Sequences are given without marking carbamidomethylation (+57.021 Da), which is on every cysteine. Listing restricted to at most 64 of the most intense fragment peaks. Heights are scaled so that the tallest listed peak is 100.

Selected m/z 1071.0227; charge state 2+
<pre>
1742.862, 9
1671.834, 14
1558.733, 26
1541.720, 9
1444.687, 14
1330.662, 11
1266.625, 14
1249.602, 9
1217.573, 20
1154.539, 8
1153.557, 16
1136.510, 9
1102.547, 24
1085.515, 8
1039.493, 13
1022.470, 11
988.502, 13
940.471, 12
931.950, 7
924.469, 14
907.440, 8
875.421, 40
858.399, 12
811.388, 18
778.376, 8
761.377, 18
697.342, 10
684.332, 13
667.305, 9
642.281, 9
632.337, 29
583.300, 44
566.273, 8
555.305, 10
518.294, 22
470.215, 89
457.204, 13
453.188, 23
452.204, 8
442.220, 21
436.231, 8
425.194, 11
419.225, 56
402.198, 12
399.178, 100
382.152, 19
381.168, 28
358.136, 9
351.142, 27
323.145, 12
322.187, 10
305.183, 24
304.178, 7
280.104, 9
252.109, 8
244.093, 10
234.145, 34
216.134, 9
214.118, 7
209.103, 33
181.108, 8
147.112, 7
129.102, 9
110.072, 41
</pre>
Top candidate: FNHAINNLDNINENVNASK (0.98)
Formula: C90H141N29O32 | Monoisotopic mass: 2140.0297 Da | Bond coverage: 17 of 18 | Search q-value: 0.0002 | Protein match: Flagellin C (flaC, P0C6C5) | Residues: 315-333
Labelled peaks:
- imm(H), 110.072
- y1-H2O, 129.102
- y1, 147.112
- int. HA-CO, 181.108
- int. HA, 209.103
- int. NV, 214.118
- y2-H2O, 216.134
- y2, 234.145
- int. NE, 244.093
- int. NH, 252.109
- y3, 305.183
- int. HAI, 322.187
- int. NHA, 323.145
- int. NEN, 358.136
- b3-H2O, 381.168
- b3-NH3, 382.152
- b3, 399.178
- y4-NH3, 402.198
- y4, 419.225
- int. NHAI, 436.231
- a4, 442.220
- b4-H2O, 452.204
- b4-NH3, 453.188
- int. NNLD, 457.204
- b4, 470.215
- y5, 518.294
- a5, 555.305
- b5-NH3, 566.273
- b5, 583.300
- y6, 632.337
- b6, 697.342
- y7, 761.377
- b7, 811.388
- y8-NH3, 858.399
- y8, 875.421
- b8-NH3, 907.440
- b8, 924.469
- y17-NH3++, 931.950
- y17++, 940.471
- y9, 988.502
- b9-NH3, 1022.470
- b9, 1039.493
- y10-NH3, 1085.515
- y10, 1102.547
- b10-NH3, 1136.510
- y11, 1217.573
- b11-NH3, 1249.602
- b11, 1266.625
- y12, 1330.662
- y13, 1444.687
- y14-NH3, 1541.720
- y14, 1558.733
- y15, 1671.834
- y16, 1742.862

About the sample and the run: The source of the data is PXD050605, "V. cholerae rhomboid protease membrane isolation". Organism: Vibrio cholerae O1 biovar El Tor str. N16961. Conditions of this sample: strain: N16961; material: membrane fraction; fraction: gel band 10. Peptides were generated by digestion with trypsin. Recorded on Orbitrap Fusion Lumos.